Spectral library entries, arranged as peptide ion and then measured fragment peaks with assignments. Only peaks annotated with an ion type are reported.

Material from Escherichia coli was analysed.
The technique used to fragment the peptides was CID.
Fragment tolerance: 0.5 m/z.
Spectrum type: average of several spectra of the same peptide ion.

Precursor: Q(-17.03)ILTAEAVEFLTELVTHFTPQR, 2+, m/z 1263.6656
400.4 → 13 y3 | 421.2 → 9 b4-18 | 492.3 → 22 b5-18 | 501.3 → 30 y4 | 639.3 → 21 b6 | 648.6 → 30 y5 | 692.4 → 13 b7-18 | 710.4 → 41 b7
711.3 → 19 b7 13C | 785.5 → 49 y6 | 786.5 → 15 y6 13C | 809.3 → 49 b8 | 810.4 → 15 b8 13C | 886.5 → 100 y7 | 887.6 → 36 y7 13C | 938.3 → 34 b9
939.2 → 20 b9 13C | 985.5 → 55 y8 | 986.5 → 21 y8 13C | 1085.4 → 40 b10 | 1086.1 → 20 y19-18^2 | 1098.6 → 55 y9 | 1209.7 → 18 y10-18 | 1227.7 → 47 y10
1228.5 → 39 y10 13C | 1310.4 → 7 y11-18 | 1328.7 → 57 y11 | 1329.7 → 39 y11 13C | 1410.7 → 18 b13-18 | 1423.9 → 9 y12-18 | 1441.6 → 44 y12 | 1588.8 → 37 y13
1589.7 → 29 y13 13C | 1717.8 → 37 y14 | 1718.9 → 32 y14 13C | 1887.8 → 12 y16
Confidence: 99%

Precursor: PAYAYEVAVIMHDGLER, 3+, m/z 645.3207
332.1 → 5 b3 | 403.2 → 5 b4 | 433.2 → 3 b8^2 | 474.3 → 11 y4 | 485.8 → 6 y8^2 | 535.4 → 6 y9^2 | 571.0 → 6 y10^2 | 589.3 → 9 y5
590.3 → 3 y5 13C | 620.6 → 9 y11^2 | 685.1 → 11 y12^2 | 726.4 → 16 y6 | 727.4 → 6 y6 13C | 731.0 → 4 b13^2 | 766.6 → 35 y13^2 | 794.3 → 4 b7
802.0 → 30 y14^2 | 857.4 → 16 y7 | 858.4 → 8 y7 13C | 883.6 → 100 y15^2 | 919.2 → 27 y16^2 | 970.5 → 10 y8 | 971.4 → 5 y8 13C | 1069.5 → 3 y9
1140.5 → 3 y10
Confidence: 99%